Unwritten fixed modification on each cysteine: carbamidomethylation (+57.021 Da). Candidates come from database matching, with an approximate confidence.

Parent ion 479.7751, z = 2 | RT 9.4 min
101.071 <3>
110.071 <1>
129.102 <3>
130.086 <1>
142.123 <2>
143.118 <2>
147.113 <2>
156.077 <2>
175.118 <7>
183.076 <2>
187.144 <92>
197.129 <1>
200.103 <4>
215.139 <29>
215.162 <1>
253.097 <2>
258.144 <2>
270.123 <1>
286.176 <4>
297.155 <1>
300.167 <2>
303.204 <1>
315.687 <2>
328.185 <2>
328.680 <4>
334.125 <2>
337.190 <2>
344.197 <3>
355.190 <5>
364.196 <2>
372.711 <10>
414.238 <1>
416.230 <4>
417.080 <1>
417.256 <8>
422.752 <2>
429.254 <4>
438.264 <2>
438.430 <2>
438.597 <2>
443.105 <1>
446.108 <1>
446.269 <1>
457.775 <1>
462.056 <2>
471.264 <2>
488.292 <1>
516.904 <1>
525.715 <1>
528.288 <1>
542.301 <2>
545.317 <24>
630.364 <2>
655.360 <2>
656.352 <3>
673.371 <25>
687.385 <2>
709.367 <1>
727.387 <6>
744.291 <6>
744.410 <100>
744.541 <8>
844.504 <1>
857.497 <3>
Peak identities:
Q immonium: 101.071
y1: 175.118
a2: 187.144
b2-H2O: 197.129
int. AQ: 200.103
b2: 215.139
b3: 286.176
y4-NH3²⁺: 328.680
y4²⁺: 337.190
y5-NH3²⁺: 364.196
y5²⁺: 372.711
b4: 414.238
y2: 417.256
y6²⁺: 429.254
precursor-NH3²⁺: 471.264
y3-NH3: 528.288
b5: 542.301
y3: 545.317
y4-H2O: 655.360
y4-NH3: 656.352
y4: 673.371
y5-NH3: 727.387
y5: 744.410
y6: 857.497
First choice: TLAQQK(gg)R (confidence 99%)
Monoisotopic mass: 957.5356 Da | Explained intensity: 80% | Source protein: Vesicle-associated membrane protein 5 (Vamp5, Q9Z2P8) | Organism: Mus musculus | Observed mass: 957.536 Da | Order not fixed by the main ion series: none

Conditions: Sample species: Mus musculus. The study asks whether the muscle-specific E3 ubiquitin ligase MuRF1 is required for muscle wasting caused by pancreatic cancer. Wild-type and MuRF1 knockout mice received orthotopic KPC pancreatic tumor cells or saline (sham), and tibialis anterior muscles were collected over tumor progression. This dataset covers the ubiquitinome, measured on pooled muscle samples per group. Sample details: material: tibialis anterior muscle (pooled); extract: diGly (K-ε-GG) ubiquitin remnant peptide enrichment. Digest: trypsin. How were the spectra acquired? On Orbitrap Fusion Lumos, using HCD.